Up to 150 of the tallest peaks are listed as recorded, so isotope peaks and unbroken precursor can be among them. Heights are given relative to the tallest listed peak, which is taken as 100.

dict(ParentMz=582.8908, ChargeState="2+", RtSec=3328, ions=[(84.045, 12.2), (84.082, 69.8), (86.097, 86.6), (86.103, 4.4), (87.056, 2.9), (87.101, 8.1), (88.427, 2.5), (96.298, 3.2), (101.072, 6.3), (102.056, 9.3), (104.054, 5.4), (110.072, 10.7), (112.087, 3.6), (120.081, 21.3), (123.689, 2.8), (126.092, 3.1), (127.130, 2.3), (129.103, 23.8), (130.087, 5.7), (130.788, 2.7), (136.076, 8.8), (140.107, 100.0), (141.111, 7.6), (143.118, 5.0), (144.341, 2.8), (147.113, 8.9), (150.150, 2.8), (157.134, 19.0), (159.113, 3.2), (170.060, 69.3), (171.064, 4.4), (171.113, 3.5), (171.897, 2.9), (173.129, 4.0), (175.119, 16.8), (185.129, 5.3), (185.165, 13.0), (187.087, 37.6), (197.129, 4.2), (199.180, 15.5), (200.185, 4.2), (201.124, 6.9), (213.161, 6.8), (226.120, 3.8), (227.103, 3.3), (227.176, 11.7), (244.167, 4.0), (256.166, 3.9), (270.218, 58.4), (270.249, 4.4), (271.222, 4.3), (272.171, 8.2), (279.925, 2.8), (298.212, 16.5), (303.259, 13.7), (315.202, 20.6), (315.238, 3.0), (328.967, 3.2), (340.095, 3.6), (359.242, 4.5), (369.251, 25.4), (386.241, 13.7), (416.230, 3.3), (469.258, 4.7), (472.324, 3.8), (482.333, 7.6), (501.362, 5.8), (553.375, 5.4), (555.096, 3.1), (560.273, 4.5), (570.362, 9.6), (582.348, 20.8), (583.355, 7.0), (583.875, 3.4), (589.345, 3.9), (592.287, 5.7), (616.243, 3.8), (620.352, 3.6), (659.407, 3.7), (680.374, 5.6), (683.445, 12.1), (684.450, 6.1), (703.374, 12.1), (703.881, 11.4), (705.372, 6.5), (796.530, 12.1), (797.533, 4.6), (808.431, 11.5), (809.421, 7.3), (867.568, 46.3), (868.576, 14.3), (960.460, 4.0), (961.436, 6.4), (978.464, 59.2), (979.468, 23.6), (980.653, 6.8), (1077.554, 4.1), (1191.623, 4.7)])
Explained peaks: 147.11 [y1]; 315.20 [y3]; 386.24 [y4]; 570.36 [y5]; 683.45 [y6]; 796.53 [y7]; 867.57 [y8]; 980.65 [y9]; 298.21 [b2]; 369.25 [b3]; 482.33 [b4]; 129.10 [y1-H2O]; 130.09 [y1-NH3]; 201.12 [y2-NH3]; 157.13 [a1]; 270.22 [a2]; 84.08 [Imm-K-NH3]; 86.10 [Imm-L/I]; 87.10 [Imm-L/I isotope]; 271.22 [a2 isotope]; 684.45 [y6 isotope]; 797.53 [y7 isotope]; 868.58 [y8 isotope]
Possible peptides:
1. K[+56.0262]LALLK[+56.0262]APAK, probability 90%
Molecular formula: C56H101N13O13 | Monoisotopic mass: 1163.7642 Da | Precursor mass error: +2.5 ppm | Intensity explained: 40% | Organism: Homo sapiens | Observed mass: 1163.767 Da | Order not shown by the fragments: P8-A9

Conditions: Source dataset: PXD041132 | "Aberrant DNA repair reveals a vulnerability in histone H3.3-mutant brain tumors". Sampled organism(s): Homo sapiens. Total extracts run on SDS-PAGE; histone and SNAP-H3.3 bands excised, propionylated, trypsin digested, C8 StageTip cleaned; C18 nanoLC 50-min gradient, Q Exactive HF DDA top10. Sample details: strain: U2OS; material: cells (histone gel bands from total extract). The protease used was trypsin. How were the spectra acquired? On Q Exactive HF, using HCD.